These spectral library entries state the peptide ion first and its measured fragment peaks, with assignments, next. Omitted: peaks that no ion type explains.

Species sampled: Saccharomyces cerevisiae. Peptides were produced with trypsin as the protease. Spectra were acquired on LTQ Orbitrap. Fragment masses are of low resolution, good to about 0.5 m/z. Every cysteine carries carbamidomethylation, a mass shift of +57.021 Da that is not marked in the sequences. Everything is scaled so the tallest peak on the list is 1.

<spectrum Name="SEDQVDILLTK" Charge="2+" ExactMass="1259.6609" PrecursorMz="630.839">
<ms2>
  <peak moz="217.2" relInt="0.14" ann="b2"/>
  <peak moz="248.3" relInt="0.17" ann="y2"/>
  <peak moz="314.2" relInt="0.15" ann="b3-H2O"/>
  <peak moz="361.3" relInt="0.30" ann="y3"/>
  <peak moz="460.2" relInt="0.18" ann="b4"/>
  <peak moz="474.4" relInt="0.61" ann="y4"/>
  <peak moz="523.2" relInt="0.32" ann="y9^2+"/>
  <peak moz="541.4" relInt="0.16" ann="b5-H2O"/>
  <peak moz="542.3" relInt="0.21" ann="b5-NH3"/>
  <peak moz="559.5" relInt="0.36" ann="b5"/>
  <peak moz="587.4" relInt="0.26" ann="y5"/>
  <peak moz="656.4" relInt="0.14" ann="b6-H2O"/>
  <peak moz="674.5" relInt="0.12" ann="b6"/>
  <peak moz="702.4" relInt="1.00" ann="y6"/>
  <peak moz="769.4" relInt="0.17" ann="b7-H2O"/>
  <peak moz="784.5" relInt="0.13" ann="y7-NH3"/>
  <peak moz="787.6" relInt="0.30" ann="b7"/>
  <peak moz="801.6" relInt="0.59" ann="y7"/>
  <peak moz="882.4" relInt="0.21" ann="b8-H2O"/>
  <peak moz="900.4" relInt="0.28" ann="b8"/>
  <peak moz="929.6" relInt="0.20" ann="y8"/>
  <peak moz="1013.5" relInt="0.23" ann="b9"/>
  <peak moz="1044.5" relInt="0.84" ann="y9"/>
  <peak moz="1114.6" relInt="0.19" ann="b10"/>
</ms2>
</spectrum>
Confidence: confident

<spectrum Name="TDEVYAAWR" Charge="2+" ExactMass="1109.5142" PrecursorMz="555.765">
<ms2>
  <peak moz="175.2" relInt="0.03" ann="y1"/>
  <peak moz="217.1" relInt="0.10" ann="b2"/>
  <peak moz="346.1" relInt="0.15" ann="b3"/>
  <peak moz="361.3" relInt="0.22" ann="y2"/>
  <peak moz="427.2" relInt="0.13" ann="b4-H2O"/>
  <peak moz="432.4" relInt="0.20" ann="y3"/>
  <peak moz="445.3" relInt="0.31" ann="b4"/>
  <peak moz="503.4" relInt="0.36" ann="y4"/>
  <peak moz="590.3" relInt="0.06" ann="b5-H2O"/>
  <peak moz="591.4" relInt="0.01" ann="b5-H2O 13C"/>
  <peak moz="608.4" relInt="0.14" ann="b5"/>
  <peak moz="661.4" relInt="0.04" ann="b6-H2O"/>
  <peak moz="666.5" relInt="1.00" ann="y5"/>
  <peak moz="679.1" relInt="0.08" ann="b6"/>
  <peak moz="750.3" relInt="0.14" ann="b7"/>
  <peak moz="765.5" relInt="0.25" ann="y6"/>
  <peak moz="894.6" relInt="0.27" ann="y7"/>
  <peak moz="936.4" relInt="0.06" ann="b8"/>
</ms2>
</spectrum>
Confidence: confident

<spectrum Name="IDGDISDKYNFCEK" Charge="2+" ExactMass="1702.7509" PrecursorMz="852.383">
<ms2>
  <peak moz="401.3" relInt="0.04" ann="b4"/>
  <peak moz="436.4" relInt="0.04" ann="y3"/>
  <peak moz="596.0" relInt="0.04" ann="y9^2+"/>
  <peak moz="652.6" relInt="0.29" ann="y10^2+"/>
  <peak moz="697.4" relInt="0.10" ann="y5"/>
  <peak moz="716.3" relInt="0.06" ann="b7"/>
  <peak moz="717.3" relInt="0.02" ann="b7 13C"/>
  <peak moz="738.7" relInt="1.00" ann="y12^2+"/>
  <peak moz="843.2" relInt="0.22" ann="precursor-H2O^2+"/>
  <peak moz="860.4" relInt="0.04" ann="y6"/>
  <peak moz="861.5" relInt="0.01" ann="y6 13C"/>
  <peak moz="988.6" relInt="0.19" ann="y7"/>
  <peak moz="1007.4" relInt="0.05" ann="b9"/>
  <peak moz="1103.6" relInt="0.10" ann="y8"/>
  <peak moz="1121.6" relInt="0.03" ann="b10"/>
  <peak moz="1173.6" relInt="0.03" ann="y9-NH3"/>
  <peak moz="1190.6" relInt="0.26" ann="y9"/>
  <peak moz="1191.6" relInt="0.12" ann="y9 13C"/>
  <peak moz="1268.6" relInt="0.04" ann="b11"/>
  <peak moz="1269.7" relInt="0.02" ann="b11 13C"/>
  <peak moz="1428.7" relInt="0.01" ann="b12"/>
  <peak moz="1557.7" relInt="0.02" ann="b13"/>
</ms2>
</spectrum>
Confidence: confident

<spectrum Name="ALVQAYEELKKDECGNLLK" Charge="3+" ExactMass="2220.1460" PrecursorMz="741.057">
<ms2>
  <peak moz="284.3" relInt="0.02" ann="b3"/>
  <peak moz="641.0" relInt="0.29" ann="y16-H2O^3+ or y16-NH3^3+"/>
  <peak moz="680.1" relInt="0.76" ann="y17^3+"/>
  <peak moz="704.4" relInt="0.09" ann="y6"/>
  <peak moz="705.5" relInt="0.03" ann="y6 13C"/>
  <peak moz="717.5" relInt="0.12" ann="y18^3+"/>
  <peak moz="788.8" relInt="0.14" ann="y13^2+"/>
  <peak moz="833.4" relInt="0.09" ann="y7"/>
  <peak moz="870.3" relInt="0.45" ann="y14^2+"/>
  <peak moz="896.7" relInt="0.09" ann="y15-H2O^2+"/>
  <peak moz="904.5" relInt="0.04" ann="b8"/>
  <peak moz="905.8" relInt="0.89" ann="y15^2+"/>
  <peak moz="961.0" relInt="0.45" ann="y16-NH3^2+ or y16-H2O^2+"/>
  <peak moz="969.8" relInt="0.65" ann="y16^2+"/>
  <peak moz="1017.5" relInt="0.02" ann="b9"/>
  <peak moz="1019.3" relInt="1.00" ann="y17^2+"/>
</ms2>
</spectrum>
Confidence: confident